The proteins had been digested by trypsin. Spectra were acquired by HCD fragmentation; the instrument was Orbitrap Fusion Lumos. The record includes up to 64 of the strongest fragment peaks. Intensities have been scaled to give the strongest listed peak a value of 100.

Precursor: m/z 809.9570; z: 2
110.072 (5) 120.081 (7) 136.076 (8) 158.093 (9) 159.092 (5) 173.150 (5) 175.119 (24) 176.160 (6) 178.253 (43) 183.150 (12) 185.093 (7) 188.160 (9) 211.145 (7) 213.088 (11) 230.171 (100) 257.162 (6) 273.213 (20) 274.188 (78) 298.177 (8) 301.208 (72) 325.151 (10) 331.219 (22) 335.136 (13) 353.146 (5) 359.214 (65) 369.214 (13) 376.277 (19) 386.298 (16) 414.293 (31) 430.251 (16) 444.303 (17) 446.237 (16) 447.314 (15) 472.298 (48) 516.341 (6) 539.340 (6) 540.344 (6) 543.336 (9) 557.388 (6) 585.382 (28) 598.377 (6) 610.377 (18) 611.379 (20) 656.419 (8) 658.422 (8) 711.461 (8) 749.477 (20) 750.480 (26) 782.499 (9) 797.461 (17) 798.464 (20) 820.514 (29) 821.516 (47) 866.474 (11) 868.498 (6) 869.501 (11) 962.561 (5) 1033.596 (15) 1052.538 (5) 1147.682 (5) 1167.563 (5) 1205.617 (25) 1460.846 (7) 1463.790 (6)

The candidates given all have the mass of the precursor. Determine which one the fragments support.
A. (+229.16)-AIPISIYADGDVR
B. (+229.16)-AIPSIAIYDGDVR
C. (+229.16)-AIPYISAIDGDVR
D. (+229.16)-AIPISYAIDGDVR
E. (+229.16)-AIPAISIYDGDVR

(+229.16)-AIPSIAIYDGDVR, candidate B. b and y ions matched: 7 for A, 9 for B, 6 for C, 7 for D and 7 for E.

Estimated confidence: almost certain
Matched peaks: y1 +R 175.119, y2 +V 274.188, y4 +GD 446.237, y11 1205.617, b1 +(+229.16)-A 301.208, b2 +I 414.293, b4 +PS 598.377, b5 +I 711.461, b6 +A 782.499, y1-NH3 158.093, y2-NH3 257.162, a1 273.213, a2 386.298, internal IPS 298.177, internal PSIA 369.214, imm. Y 136.076, intact tag 230.171